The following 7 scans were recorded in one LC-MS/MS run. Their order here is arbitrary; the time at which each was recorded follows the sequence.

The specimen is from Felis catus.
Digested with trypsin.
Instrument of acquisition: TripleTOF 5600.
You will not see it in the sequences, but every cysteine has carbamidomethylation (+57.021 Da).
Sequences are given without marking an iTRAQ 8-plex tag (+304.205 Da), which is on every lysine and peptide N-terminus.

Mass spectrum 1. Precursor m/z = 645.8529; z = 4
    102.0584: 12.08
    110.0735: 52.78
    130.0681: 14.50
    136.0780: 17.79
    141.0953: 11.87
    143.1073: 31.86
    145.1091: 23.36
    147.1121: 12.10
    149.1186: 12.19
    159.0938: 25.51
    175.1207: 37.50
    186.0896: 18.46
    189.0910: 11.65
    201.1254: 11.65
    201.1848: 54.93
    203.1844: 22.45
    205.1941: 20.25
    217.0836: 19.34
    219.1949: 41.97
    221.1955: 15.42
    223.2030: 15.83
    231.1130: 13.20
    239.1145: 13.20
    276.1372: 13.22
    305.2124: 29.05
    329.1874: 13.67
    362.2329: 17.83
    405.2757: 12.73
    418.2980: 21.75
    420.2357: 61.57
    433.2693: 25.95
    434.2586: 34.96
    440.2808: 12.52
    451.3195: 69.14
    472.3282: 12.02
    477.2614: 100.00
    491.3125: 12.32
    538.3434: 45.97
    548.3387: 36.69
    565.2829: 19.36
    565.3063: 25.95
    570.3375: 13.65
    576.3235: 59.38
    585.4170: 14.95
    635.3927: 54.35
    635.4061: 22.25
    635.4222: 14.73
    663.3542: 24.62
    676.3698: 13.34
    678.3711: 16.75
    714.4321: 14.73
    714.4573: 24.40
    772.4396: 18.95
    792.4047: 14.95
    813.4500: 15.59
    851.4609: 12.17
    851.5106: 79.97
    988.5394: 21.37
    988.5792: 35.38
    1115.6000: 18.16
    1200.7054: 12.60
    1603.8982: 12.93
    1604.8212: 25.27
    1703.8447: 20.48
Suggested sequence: DGVSEGQFQQVLHHELLAIR
Posterior probability: 0.99
Peaks accounted for: 175.1207 = y1, 472.3282 = y4, 585.4170 = y5, 714.4573 = y6, 851.5106 = y7, 988.5792 = y8, 1200.7054 = y10, 1603.8982 = y13, 420.2357 = b1, 477.2614 = b2, 576.3235 = b3, 663.3542 = b4, 792.4047 = b5, 548.3387 = a3, 110.0735 = imm. H, 305.2124 = intact tag
Recorded at 36.0 min

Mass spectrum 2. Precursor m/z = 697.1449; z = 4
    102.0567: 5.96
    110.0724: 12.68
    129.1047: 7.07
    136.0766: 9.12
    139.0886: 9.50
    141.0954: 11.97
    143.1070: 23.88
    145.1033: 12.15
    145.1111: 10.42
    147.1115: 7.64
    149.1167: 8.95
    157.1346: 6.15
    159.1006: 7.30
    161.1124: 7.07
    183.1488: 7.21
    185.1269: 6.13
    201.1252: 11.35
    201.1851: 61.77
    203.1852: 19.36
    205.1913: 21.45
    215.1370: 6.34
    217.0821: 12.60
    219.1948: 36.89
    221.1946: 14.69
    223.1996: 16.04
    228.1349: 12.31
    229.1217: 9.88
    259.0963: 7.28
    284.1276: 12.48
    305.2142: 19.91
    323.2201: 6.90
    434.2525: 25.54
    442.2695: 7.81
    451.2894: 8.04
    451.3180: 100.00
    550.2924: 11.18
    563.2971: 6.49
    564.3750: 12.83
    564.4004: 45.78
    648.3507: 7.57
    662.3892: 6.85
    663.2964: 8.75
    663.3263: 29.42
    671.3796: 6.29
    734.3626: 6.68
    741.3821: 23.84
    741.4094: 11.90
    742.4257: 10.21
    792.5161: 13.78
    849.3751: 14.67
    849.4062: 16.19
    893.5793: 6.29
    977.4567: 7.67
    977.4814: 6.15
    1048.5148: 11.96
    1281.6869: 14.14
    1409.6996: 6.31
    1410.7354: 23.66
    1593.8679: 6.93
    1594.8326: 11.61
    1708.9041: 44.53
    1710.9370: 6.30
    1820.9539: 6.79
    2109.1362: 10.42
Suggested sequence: ENDADKEALNLATDILK
Posterior probability: 0.99
Peaks accounted for: 451.3180 = y1, 564.4004 = y2, 792.5161 = y4, 434.2525 = b1, 663.3263 = b3, 734.3626 = b4, 849.3751 = b5, 1281.6869 = b6, 1410.7354 = b7, 741.3821 = b8^2+, 1594.8326 = b9, 1708.9041 = b10, 305.2142 = intact tag
Recorded at 36.5 min

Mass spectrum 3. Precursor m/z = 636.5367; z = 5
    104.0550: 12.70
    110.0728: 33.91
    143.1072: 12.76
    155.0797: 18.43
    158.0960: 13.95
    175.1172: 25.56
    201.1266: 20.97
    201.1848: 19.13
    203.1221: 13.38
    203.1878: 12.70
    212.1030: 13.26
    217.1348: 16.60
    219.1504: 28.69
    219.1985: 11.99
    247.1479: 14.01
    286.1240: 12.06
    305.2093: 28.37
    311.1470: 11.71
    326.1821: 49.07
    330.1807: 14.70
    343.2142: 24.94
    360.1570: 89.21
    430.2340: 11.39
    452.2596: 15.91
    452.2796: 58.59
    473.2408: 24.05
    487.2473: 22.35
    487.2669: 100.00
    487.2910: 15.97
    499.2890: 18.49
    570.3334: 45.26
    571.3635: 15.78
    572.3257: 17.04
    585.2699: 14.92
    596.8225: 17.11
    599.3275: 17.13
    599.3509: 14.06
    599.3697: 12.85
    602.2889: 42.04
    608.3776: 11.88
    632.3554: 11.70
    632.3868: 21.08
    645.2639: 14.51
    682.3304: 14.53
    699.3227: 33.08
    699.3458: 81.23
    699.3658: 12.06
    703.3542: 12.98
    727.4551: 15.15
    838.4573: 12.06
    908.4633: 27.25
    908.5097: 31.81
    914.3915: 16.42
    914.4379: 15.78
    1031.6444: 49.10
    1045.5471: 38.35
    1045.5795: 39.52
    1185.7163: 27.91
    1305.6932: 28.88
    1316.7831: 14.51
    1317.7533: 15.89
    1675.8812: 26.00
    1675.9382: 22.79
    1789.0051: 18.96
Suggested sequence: FFKPGMPFDLMVFVTNPDGSPAR
Posterior probability: 0.99
Peaks accounted for: 175.1172 = y1, 343.2142 = y3, 430.2340 = y4, 487.2669 = y5, 602.2889 = y6, 699.3458 = y7, 914.4379 = y9, 452.2796 = b1, 599.3509 = b2, 1031.6444 = b3, 1185.7163 = b5, 1316.7831 = b6, 1675.9382 = b9, 838.4573 = b9^2+, 1789.0051 = b10, 326.1821 = y3-NH3, 585.2699 = y6-NH3, 571.3635 = a2, 286.1240 = internal PGM, 360.1570 = internal PFD, 473.2408 = internal PFDL, 703.3542 = internal PFDLMV, 104.0550 = imm. M
Recorded at 45.0 min

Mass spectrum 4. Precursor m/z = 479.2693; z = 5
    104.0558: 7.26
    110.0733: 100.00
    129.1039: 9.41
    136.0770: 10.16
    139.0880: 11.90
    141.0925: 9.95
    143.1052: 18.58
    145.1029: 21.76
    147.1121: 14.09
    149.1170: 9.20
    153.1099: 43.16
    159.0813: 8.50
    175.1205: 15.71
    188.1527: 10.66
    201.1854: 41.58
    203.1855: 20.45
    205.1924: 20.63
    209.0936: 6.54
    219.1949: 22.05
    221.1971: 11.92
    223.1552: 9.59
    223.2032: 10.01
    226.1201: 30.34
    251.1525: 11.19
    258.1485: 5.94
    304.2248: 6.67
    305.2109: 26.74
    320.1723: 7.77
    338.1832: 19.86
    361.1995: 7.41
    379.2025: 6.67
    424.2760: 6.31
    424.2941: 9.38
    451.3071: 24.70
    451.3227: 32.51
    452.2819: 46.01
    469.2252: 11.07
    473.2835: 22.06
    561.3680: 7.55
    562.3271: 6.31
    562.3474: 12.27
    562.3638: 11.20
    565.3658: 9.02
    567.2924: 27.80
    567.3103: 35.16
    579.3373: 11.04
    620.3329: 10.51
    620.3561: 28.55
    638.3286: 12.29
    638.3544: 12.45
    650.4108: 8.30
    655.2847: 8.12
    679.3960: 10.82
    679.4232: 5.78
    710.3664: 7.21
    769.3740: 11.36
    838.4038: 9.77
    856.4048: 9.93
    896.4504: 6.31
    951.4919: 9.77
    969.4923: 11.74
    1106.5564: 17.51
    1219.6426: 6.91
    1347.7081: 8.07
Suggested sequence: FDAMSLHIQPQVAAQK
Posterior probability: 0.99
Peaks accounted for: 451.3227 = y1, 650.4108 = y3, 452.2819 = b1, 567.3103 = b2, 638.3544 = b3, 769.3740 = b4, 856.4048 = b5, 969.4923 = b6, 1106.5564 = b7, 1219.6426 = b8, 1347.7081 = b9, 561.3680 = y2-H2O, 562.3474 = y2-NH3, 620.3329 = b3-H2O, 838.4038 = b5-H2O, 951.4919 = b6-H2O, 424.2941 = a1, 320.1723 = internal SLH-H2O, 338.1832 = internal SLH, 469.2252 = internal MSLH, 110.0733 = imm. H, 305.2109 = intact tag
Recorded at 30.6 min

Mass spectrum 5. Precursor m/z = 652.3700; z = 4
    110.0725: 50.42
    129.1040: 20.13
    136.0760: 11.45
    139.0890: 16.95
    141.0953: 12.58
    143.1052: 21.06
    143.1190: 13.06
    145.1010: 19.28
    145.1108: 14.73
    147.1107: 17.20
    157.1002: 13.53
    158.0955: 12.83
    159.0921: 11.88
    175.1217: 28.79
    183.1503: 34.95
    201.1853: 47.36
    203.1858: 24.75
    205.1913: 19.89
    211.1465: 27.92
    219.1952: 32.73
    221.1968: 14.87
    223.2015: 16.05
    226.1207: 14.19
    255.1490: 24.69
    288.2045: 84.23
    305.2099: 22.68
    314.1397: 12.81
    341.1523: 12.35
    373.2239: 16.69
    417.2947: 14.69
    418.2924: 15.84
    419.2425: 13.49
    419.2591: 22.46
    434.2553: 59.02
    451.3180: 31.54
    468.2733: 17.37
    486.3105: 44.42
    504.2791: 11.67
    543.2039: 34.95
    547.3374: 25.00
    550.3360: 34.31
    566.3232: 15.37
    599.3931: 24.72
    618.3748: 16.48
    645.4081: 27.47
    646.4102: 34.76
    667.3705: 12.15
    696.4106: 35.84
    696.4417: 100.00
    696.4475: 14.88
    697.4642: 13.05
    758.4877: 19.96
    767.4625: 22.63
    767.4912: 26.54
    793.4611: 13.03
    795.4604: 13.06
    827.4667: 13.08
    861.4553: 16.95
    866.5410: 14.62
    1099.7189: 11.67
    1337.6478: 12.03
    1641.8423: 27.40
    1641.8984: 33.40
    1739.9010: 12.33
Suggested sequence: NFTKPQDSDVVAPLITPR
Posterior probability: 0.99
Peaks accounted for: 175.1217 = y1, 373.2239 = y3, 486.3105 = y4, 599.3931 = y5, 696.4417 = y6, 767.4912 = y7, 866.5410 = y8, 419.2591 = b1, 566.3232 = b2, 667.3705 = b3, 550.3360 = b4^2+, 1641.8423 = b9, 158.0955 = y1-NH3, 255.1490 = y2-NH3, 543.2039 = internal PQDSD
Recorded at 29.2 min

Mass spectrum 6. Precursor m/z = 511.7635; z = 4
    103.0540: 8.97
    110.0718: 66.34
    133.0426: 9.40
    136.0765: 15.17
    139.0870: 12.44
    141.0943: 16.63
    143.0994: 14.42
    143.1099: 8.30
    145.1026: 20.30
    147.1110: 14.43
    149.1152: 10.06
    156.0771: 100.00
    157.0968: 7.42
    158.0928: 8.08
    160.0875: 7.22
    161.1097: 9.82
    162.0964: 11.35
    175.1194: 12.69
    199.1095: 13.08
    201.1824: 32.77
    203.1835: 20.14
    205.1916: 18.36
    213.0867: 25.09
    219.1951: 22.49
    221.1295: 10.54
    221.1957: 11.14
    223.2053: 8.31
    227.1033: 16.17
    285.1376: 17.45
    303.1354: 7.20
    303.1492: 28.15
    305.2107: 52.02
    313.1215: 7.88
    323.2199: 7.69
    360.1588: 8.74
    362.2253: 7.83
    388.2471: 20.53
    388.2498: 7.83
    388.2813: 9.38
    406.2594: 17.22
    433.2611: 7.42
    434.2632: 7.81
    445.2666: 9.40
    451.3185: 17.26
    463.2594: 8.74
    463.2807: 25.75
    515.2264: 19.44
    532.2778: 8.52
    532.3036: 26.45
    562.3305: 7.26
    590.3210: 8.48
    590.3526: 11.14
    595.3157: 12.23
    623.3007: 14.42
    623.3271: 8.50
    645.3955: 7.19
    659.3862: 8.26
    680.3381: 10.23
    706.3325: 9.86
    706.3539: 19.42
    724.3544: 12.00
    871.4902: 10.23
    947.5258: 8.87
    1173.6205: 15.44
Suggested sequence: TGCTFPEKPDFH
Posterior probability: 0.99
Peaks accounted for: 156.0771 = y1, 303.1492 = y2, 515.2264 = y4, 947.5258 = y5, 1173.6205 = y7, 406.2594 = b1, 463.2807 = b2, 724.3544 = b4, 445.2666 = b2-H2O, 706.3539 = b4-H2O, 595.3157 = a3, 110.0718 = imm. H, 133.0426 = imm. C(cam), 305.2107 = intact tag
Recorded at 23.8 min

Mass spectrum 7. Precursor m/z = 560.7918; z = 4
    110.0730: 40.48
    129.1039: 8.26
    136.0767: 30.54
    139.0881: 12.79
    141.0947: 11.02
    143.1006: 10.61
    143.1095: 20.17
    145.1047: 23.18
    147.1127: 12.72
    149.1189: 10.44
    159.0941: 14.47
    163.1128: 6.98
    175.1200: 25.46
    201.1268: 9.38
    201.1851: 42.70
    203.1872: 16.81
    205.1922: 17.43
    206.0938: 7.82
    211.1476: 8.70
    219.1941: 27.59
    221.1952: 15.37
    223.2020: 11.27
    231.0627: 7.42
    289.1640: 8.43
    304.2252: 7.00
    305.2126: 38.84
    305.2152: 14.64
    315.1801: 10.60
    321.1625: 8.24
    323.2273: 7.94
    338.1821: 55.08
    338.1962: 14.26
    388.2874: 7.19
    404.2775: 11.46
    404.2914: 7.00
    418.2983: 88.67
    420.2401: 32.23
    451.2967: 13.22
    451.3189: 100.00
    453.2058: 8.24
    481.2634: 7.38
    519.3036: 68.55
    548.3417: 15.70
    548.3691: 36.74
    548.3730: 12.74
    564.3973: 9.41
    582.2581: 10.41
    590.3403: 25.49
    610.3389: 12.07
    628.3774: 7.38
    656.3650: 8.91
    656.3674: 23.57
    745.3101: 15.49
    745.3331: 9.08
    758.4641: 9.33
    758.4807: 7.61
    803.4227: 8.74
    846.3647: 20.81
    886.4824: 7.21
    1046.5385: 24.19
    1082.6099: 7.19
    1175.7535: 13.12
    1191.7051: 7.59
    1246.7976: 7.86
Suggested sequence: VDHFWGLDDDGDLK
Posterior probability: 0.99
Peaks accounted for: 451.3189 = y1, 564.3973 = y2, 404.2775 = b1, 519.3036 = b2, 656.3674 = b3, 803.4227 = b4, 1046.5385 = b6, 628.3774 = a3, 110.0730 = imm. H, 159.0941 = imm. W, 305.2126 = intact tag
Recorded at 32.3 min